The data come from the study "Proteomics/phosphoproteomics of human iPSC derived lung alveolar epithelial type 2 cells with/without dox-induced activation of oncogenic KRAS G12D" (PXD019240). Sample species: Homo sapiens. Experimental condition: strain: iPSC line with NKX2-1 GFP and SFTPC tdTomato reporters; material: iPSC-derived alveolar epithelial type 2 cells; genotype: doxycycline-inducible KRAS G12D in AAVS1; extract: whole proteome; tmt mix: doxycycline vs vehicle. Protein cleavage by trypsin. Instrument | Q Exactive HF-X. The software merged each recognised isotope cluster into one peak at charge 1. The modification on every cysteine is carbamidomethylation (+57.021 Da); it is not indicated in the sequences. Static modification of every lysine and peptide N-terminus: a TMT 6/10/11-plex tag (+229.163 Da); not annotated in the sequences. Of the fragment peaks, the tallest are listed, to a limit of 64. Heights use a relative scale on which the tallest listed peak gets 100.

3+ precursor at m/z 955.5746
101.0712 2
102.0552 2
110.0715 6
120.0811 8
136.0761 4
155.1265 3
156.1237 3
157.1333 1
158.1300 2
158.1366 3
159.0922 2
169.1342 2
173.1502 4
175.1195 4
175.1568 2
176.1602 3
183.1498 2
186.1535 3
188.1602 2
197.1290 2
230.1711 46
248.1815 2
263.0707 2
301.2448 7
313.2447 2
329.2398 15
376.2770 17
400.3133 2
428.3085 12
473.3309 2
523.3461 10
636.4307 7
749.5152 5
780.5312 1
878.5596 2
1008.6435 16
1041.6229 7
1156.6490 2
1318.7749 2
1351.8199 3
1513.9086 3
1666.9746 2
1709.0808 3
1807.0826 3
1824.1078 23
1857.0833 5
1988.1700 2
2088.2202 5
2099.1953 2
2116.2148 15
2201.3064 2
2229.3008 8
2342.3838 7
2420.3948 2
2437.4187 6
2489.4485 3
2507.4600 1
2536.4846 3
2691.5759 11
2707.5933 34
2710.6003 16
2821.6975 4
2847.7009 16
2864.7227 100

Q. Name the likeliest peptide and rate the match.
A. VVPVRLDLTEKDYEILFK
Conf.: firm, 99%
Next best: nothing close

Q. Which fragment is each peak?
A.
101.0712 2 ?
102.0552 2 immonium E
110.0715 6 ?
120.0811 8 immonium F
136.0761 4 immonium Y
155.1265 3 ?
156.1237 3 ?
157.1333 1 ?
158.1300 2 ?
158.1366 3 ?
159.0922 2 ?
169.1342 2 int VP-28
173.1502 4 ?
175.1195 4 ?
175.1568 2 ?
176.1602 3 ?
183.1498 2 ?
186.1535 3 ?
188.1602 2 ?
197.1290 2 int VP
230.1711 46 intact tag
248.1815 2 ?
263.0707 2 ?
301.2448 7 a1
313.2447 2 ?
329.2398 15 b1
376.2770 17 y1
400.3133 2 a2
428.3085 12 b2
473.3309 2 ?
523.3461 10 y2
636.4307 7 y3
749.5152 5 y4
780.5312 1 b5
878.5596 2 y5
1008.6435 16 b7
1041.6229 7 y6
1156.6490 2 y7
1318.7749 2 ?
1351.8199 3 b10
1513.9086 3 y8
1666.9746 2 ?
1709.0808 3 b11
1807.0826 3 b12-17
1824.1078 23 b12
1857.0833 5 y11
1988.1700 2 ?
2088.2202 5 a14
2099.1953 2 b14-17
2116.2148 15 b14
2201.3064 2 a15
2229.3008 8 b15
2342.3838 7 b16
2420.3948 2 y16-17
2437.4187 6 y16
2489.4485 3 b17
2507.4600 1 ?
2536.4846 3 y17
2691.5759 11 ?
2707.5933 34 ?
2710.6003 16 ?
2821.6975 4 ?
2847.7009 16 ?
2864.7227 100 precursor

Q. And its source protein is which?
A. Gamma-glutamyl hydrolase (GGH, Q92820), residues 71 to 88.

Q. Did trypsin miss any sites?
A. The number of missed sites is 2: after R5 and K11.

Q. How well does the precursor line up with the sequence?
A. Taking 955.5750 as the calculated m/z, the error equals -0.4 ppm.